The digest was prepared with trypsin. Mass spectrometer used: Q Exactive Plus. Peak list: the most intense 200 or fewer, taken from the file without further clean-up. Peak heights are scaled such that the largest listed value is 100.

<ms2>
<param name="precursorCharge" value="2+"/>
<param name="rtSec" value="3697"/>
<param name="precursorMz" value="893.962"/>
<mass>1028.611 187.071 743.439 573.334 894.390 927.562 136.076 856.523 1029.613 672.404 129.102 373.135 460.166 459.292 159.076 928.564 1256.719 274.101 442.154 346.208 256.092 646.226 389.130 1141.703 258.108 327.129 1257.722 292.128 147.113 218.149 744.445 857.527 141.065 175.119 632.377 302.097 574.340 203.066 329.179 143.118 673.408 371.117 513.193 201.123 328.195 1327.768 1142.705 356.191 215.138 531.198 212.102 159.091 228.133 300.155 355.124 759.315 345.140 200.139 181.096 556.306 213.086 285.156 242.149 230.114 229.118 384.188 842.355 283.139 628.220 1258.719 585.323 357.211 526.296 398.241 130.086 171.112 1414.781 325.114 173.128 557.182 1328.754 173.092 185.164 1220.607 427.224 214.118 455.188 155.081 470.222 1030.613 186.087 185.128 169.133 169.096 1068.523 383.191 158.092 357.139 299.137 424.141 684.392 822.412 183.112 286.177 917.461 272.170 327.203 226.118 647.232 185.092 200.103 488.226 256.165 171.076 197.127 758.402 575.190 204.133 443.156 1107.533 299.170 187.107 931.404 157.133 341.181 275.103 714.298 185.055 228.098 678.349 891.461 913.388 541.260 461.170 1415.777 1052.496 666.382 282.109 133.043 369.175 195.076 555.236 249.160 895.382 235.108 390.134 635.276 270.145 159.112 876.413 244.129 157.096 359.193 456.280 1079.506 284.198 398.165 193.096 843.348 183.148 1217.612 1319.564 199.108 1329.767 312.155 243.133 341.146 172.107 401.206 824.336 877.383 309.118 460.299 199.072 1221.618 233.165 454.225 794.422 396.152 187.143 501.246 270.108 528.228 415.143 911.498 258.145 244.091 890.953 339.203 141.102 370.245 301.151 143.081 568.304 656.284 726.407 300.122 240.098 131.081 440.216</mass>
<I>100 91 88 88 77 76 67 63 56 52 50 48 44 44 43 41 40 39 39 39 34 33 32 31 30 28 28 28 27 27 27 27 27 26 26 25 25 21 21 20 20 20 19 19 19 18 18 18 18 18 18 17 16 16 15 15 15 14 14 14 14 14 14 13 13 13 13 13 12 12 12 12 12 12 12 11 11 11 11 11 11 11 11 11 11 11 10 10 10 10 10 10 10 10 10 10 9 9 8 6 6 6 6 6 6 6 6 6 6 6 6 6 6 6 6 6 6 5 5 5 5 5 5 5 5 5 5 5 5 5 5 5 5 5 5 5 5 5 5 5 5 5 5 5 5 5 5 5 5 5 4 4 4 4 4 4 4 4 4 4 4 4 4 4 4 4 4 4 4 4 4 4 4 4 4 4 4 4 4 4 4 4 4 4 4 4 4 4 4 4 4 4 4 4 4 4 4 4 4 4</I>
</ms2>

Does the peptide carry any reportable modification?
No.

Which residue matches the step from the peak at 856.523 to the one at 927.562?
The spacing comes out at 71.039. That corresponds to alanine (A), residue mass 71.037.

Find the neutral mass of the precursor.
Mass (neutral) 1785.909 Da, computed as (m/z − 1.00728) × 2.

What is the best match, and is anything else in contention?
ADADSADLTALAVNLQAK (confidence 99%)

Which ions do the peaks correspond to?
m/z 1028.61: y10
m/z 187.07: b2
m/z 743.44: y7
m/z 573.33: y5
m/z 927.56: y9
m/z 856.52: y8
m/z 1029.61: y10 M+1
m/z 672.40: y6
m/z 129.10: y1-H2O
m/z 373.14: b4
m/z 460.17: b5
m/z 459.29: y4
m/z 159.08: a2
m/z 928.56: y9 M+1
m/z 1256.72: y12
m/z 274.10: ADS internal
m/z 442.15: b5-H2O
m/z 346.21: y3
m/z 256.09: ADS-H2O internal
m/z 646.23: b7
m/z 389.13: DADS internal
m/z 258.11: b3
m/z 1257.72: y12 M+1
m/z 147.11: y1
m/z 218.15: y2
m/z 744.45: y7 M+1
m/z 857.53: y8 M+1
m/z 302.10: DAD internal
m/z 574.34: y5 M+1
m/z 203.07: DS internal
m/z 329.18: y3-NH3
m/z 143.12: AV-CO internal
m/z 673.41: y6 M+1
m/z 513.19: b6-H2O
m/z 201.12: y2-NH3
m/z 328.20: y3-H2O
m/z 356.19: NLQ internal
m/z 215.14: LT internal
m/z 531.20: b6
m/z 228.13: NL internal
m/z 300.16: ADL internal
m/z 355.12: b4-H2O
m/z 759.32: b8
m/z 345.14: a4
m/z 200.14: y2-H2O
m/z 556.31: y5-NH3
m/z 285.16: AVN internal
m/z 242.15: LQ internal
m/z 230.11: a3
m/z 229.12: DL internal
m/z 842.36: b9-H2O
m/z 628.22: b7-H2O
m/z 1258.72: y12 M+2
m/z 357.21: TALA internal
m/z 398.24: LAVN internal
m/z 130.09: y1-NH3
m/z 171.11: AV internal
m/z 1414.78: y14
m/z 173.09: TA internal
m/z 214.12: VN internal
m/z 155.08: TA-H2O internal
m/z 1030.61: y10 M+2
m/z 185.13: AL internal
m/z 286.18: LTA internal
m/z 327.20: VNL internal
m/z 647.23: b7 M+1
m/z 200.10: QA internal
m/z 256.17: ALA internal
m/z 197.13: LT-H2O internal
m/z 443.16: b5-H2O M+1
m/z 931.40: b10
m/z 157.13: AL-CO internal
m/z 275.10: ADS internal M+1
m/z 185.06: DS-H2O internal
m/z 913.39: b10-H2O
m/z 461.17: b5 M+1
m/z 1415.78: y14 M+1
m/z 390.13: DADS internal M+1
m/z 284.20: LAV internal
m/z 172.11: QA-CO internal
m/z 401.21: ADLT internal
m/z 460.30: y4 M+1
m/z 187.14: LT-CO internal
m/z 726.41: y7-NH3
m/z 240.10: b3-H2O

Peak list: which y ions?
y1, y2, y3, y4, y5, y6, y7, y8, y9, y10, y12 and y14.